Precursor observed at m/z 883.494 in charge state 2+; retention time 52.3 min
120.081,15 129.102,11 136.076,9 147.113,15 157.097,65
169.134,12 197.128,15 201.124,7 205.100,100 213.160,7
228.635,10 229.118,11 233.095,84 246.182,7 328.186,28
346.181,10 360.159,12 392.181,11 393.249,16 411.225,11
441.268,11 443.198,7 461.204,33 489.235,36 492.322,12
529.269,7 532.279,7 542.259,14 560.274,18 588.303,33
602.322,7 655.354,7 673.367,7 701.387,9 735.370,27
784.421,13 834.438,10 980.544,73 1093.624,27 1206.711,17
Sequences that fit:
- TMLDVLLPVYEVFVK - 0.99
Intensity explained: 86%; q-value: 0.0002; Stretches of unproven order: T1-M2, P8-V9, Y10-E11
Ions assigned: 147.113 y1 | 246.182 y2 | 393.249 y3 | 492.322 y4 | 784.421 y6 | 980.544 y8 | 1093.624 y9 | 1206.711 y10 | 233.095 b2 | 346.181 b3 | 461.204 b4 | 560.274 b5 | 673.367 b6 | 129.102 y1-18 | 443.198 b4-18 | 542.259 b5-18 | 655.354 b6-18 | 205.100 a2 | 532.279 a5 | 169.134 internal PV-28 | 197.128 internal PV | 201.124 internal LD-28 | 213.160 internal VL | 229.118 internal LD | 328.186 internal LDV | 360.159 internal MLD | 392.181 internal VYE | 441.268 internal LDVL | 489.235 internal PVYE | 588.303 internal PVYEV | 735.370 internal PVYEVF | 120.081 Imm-F | 136.076 Imm-Y

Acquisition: Cleavage enzyme: trypsin. Precursors were fragmented using HCD; instrument: Q Exactive HF.